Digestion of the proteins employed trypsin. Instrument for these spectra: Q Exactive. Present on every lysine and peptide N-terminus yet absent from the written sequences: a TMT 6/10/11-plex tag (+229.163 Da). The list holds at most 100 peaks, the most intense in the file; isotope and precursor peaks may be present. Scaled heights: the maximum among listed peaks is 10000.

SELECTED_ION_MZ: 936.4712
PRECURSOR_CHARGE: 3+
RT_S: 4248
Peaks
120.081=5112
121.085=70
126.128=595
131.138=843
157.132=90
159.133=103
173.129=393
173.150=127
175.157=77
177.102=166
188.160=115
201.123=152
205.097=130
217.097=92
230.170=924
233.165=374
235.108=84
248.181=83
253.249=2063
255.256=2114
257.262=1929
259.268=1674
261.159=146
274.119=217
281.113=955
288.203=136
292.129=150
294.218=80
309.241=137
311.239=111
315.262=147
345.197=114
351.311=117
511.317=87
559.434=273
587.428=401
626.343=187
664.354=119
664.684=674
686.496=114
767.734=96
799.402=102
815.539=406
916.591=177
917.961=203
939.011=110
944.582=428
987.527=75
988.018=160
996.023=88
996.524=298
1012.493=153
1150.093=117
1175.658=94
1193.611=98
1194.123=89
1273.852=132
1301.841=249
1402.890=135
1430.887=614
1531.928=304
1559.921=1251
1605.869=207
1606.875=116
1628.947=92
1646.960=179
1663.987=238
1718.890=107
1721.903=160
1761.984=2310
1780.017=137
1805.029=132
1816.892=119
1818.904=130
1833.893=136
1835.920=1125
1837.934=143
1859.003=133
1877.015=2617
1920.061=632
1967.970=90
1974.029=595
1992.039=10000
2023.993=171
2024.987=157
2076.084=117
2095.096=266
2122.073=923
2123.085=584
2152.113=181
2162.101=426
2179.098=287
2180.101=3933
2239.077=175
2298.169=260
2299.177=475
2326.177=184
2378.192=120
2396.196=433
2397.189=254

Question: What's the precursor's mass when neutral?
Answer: The value is 2806.392 Da, the product of (m/z − 1.00728) and 3.

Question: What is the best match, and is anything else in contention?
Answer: KVEEKEESDDDMGFSLFD (99%)

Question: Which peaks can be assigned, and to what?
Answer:
| m/z | ion |
|---|---|
| 1992.039 | b11 |
| 120.081 | imm(F) |
| 2180.101 | b13 |
| 1877.015 | b10 |
| 1761.984 | b9 |
| 1559.921 | b7 |
| 281.113 | y2 |
| 230.170 | whole tag |
| 131.138 | reporter ion |
| 1430.887 | b6 |
| 126.128 | reporter ion |
| 1974.029 | b11-H2O |
| 2396.196 | b15-H2O |
| 944.582 | b4 |
| 2162.101 | b13-H2O |
| 815.539 | b3 |
| 587.428 | b1 |
| 173.129 | internal-SL-CO |
| 233.165 | internal-LF-CO |
| 1531.928 | a7 |
| 996.524 | b11++ |
| 559.434 | a1 |
| 2397.189 | b15-H2O isotope |
| 1301.841 | b5 |
| 274.119 | internal-GFS-H2O |
| 2152.113 | a13 |
| 1646.960 | b8 |
| 916.591 | a4 |
| 177.102 | internal-GF-CO |
| 988.018 | b11-NH3++ |
| 201.123 | internal-SL |
| 292.129 | internal-GFS |
| 261.159 | internal-LF |
| 1402.890 | a6 |
| 1859.003 | b10-H2O |
| 1273.852 | a5 |
| 205.097 | internal-GF |
| 686.496 | b2 |
| 939.011 | b10++ |
| 1628.947 | b8-H2O |
| 217.097 | internal-FS-H2O |
| 235.108 | internal-FS |
| 294.218 | b1++ |
| 987.527 | b11-H2O++ |
| 121.085 | imm(F) isotope |

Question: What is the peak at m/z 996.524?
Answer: At m/z 996.524: b11++, corresponding to the first 11 residues (KVEEKEESDDD), charge 2+.

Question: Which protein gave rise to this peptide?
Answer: Uncharacterized protein (KIW84_057178, A0A9D5AMG1, Pisum sativum), residues 98 to 115 (shared; other genes: 2).

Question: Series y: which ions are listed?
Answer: y2.

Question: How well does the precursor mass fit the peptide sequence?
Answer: m/z (calc) = 936.4682; error = +3.2 ppm.